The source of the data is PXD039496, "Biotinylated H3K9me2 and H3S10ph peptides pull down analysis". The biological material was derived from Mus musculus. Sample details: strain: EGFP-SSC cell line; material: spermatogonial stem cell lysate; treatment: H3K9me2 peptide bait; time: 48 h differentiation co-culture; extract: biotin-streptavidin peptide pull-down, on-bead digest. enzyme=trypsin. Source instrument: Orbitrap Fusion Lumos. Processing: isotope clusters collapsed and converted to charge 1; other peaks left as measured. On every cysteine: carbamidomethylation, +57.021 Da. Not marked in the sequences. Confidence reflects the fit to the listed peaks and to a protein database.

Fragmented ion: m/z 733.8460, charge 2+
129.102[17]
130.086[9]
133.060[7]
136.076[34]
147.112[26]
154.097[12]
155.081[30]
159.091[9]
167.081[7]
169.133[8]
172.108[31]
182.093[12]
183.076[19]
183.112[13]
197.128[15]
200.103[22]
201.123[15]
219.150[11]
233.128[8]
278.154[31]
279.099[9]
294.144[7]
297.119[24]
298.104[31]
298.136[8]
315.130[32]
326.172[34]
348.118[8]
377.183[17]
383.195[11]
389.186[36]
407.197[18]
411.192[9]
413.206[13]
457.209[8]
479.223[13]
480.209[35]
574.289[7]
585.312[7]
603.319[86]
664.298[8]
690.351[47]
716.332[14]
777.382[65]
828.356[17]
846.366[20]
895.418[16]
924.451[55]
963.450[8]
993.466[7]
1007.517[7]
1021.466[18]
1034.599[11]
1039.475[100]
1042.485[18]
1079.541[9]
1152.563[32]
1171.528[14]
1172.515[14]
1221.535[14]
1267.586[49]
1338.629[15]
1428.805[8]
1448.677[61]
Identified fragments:
- y1 +K, 147.112
- y2 +M, 278.154
- y3 +E, 407.197
- y5 +PV, 603.319
- y6 +S, 690.351
- y7 +S, 777.382
- y8 +F, 924.451
- y9 +S[Formyl], 1039.475
- y10 +L, 1152.563
- y11 +D, 1267.586
- y12 +A, 1338.629
- b2 +QA, 200.103
- b3 +D, 315.130
- y1-H2O, 129.102
- y1-NH3, 130.086
- y3-H2O, 389.186
- y5-H2O, 585.312
- y9-H2O, 1021.466
- b2-H2O, 182.093
- b2-NH3, 183.076
- b3-H2O, 297.119
- b3-NH3, 298.104
- b4-NH3, 411.192
- b8-H2O, 846.366
- b10-H2O, 1042.485
- b11-H2O, 1171.528
- b11-NH3, 1172.515
- a2, 172.108
- int. PV-CO, 169.133
- int. PV, 197.128
- int. PVE, 326.172
- int. SPVE, 413.206
- int. PVEM, 457.209
Interpretation: QADLS[Formyl]FSSPVEMK (probable, 90%)
Mods: formylation on S5
Formula: C63H99N15O23S
Theoretical neutral mass: 1465.6759 Da
Intensity explained: 68%
Bond coverage: 11 of 12
Source protein: Heterogeneous nuclear ribonucleoproteins C1/C2 (Hnrnpc, Q9Z204)
Observed mass: 1465.677 Da